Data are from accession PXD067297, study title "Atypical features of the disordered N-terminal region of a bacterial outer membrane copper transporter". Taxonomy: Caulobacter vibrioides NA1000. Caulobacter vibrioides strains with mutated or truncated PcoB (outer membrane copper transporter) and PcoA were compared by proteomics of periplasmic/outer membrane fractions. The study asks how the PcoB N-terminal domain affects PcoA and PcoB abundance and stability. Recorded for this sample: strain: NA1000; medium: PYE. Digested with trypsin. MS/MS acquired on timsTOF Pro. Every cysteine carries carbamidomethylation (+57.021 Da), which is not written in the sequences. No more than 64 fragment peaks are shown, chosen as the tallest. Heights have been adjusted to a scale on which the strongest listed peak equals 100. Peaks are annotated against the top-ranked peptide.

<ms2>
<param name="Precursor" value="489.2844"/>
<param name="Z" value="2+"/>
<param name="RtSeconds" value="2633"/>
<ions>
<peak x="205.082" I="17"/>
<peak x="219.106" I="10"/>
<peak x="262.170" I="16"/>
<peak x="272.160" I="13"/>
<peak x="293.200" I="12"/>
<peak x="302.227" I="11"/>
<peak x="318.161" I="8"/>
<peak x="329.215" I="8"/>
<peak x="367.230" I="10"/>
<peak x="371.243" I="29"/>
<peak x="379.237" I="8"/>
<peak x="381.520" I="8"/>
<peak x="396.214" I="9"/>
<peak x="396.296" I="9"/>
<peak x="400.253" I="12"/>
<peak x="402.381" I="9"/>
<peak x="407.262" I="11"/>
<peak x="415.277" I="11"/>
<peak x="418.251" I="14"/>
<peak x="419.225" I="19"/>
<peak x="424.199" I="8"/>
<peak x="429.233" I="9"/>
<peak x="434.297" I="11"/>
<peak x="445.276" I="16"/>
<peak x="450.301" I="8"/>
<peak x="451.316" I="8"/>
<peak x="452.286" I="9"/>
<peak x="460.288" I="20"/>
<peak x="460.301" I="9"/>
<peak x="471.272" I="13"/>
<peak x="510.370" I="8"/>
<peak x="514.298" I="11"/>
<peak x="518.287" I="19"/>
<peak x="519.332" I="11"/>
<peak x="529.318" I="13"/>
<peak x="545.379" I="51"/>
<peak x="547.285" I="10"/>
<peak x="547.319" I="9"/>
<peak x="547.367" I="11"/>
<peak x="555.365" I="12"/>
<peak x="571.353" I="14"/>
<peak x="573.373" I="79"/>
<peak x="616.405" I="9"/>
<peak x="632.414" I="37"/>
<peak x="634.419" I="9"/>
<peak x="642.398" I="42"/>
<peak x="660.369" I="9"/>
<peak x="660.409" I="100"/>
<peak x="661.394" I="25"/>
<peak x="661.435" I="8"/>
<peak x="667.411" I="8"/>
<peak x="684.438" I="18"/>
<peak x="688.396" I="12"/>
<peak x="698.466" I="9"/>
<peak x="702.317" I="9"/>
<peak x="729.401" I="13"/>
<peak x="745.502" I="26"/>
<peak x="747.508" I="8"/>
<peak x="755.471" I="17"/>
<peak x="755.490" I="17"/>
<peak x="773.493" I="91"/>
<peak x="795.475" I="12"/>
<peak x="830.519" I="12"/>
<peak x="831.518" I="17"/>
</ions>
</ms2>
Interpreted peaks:
ion	m/z
b6	660.409
b7	773.493
b5	573.373
a5	545.379
b6-H2O	642.398
a6	632.414
b3-H2O	371.243
a7	745.502
b4	460.288
y5	518.287
y2	205.082
b7-H2O	755.490
int. ALS	272.160
b5-H2O	555.365
b8	830.519
y3	318.161
Peptide matches:
  KLFALSIGE: confident
Mods: none
Precursor error: -5.2 ppm
Matched intensity: 51%
Bonds covered: 5 of 8
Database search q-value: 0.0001
Source protein: Nucleoside diphosphate kinase (ndk, B8GW43)
Position in protein: 104-112
Organism: Caulobacter vibrioides
Termini: one end was not made by the enzyme
Order taken from the database: K1-A4